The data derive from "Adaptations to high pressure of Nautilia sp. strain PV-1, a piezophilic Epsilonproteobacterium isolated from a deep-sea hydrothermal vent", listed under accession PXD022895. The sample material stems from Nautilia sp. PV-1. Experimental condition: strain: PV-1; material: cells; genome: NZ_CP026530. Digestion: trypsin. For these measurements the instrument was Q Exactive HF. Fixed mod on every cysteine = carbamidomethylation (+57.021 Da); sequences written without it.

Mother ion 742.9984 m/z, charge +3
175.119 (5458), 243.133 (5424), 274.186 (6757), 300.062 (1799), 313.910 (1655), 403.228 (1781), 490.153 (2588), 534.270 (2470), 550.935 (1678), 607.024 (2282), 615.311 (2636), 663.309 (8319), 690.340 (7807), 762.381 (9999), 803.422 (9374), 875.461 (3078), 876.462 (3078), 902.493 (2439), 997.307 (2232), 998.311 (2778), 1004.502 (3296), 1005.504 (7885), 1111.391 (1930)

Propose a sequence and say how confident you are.
M[+15.9949]DM[+15.9949]VDDEELLELVEMEVR
Chance of being right: 99%

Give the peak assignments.
175.119 = y1, 243.133 = EL internal, 274.186 = y2, 403.228 = y3, 534.270 = y4, 663.309 = y5, 762.381 = y6, 875.461 = y7, 876.462 = y7 isotope, 997.307 = b8, 998.311 = b8 isotope, 1004.502 = y8

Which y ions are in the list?
y1, y2, y3, y4, y5, y6, y7 and y8.